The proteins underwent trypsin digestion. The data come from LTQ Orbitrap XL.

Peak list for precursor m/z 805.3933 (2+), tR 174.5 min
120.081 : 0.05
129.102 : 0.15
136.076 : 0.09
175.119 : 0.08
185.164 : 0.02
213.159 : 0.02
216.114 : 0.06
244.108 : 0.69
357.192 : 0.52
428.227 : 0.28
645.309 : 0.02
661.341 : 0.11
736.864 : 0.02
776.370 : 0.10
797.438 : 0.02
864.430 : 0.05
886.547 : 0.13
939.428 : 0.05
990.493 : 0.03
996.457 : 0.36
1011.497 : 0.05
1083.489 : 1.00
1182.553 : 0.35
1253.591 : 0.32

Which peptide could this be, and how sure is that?
GWLAVSGYDVQMGAR, probability 99%

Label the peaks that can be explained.
1083.49	y10
244.11	b2
357.19	b3
996.46	y9
1182.55	y11
1253.59	y12
428.23	b4
661.34	y6
776.37	y7
136.08	imm(Y)
175.12	y1
216.11	a2
939.43	y8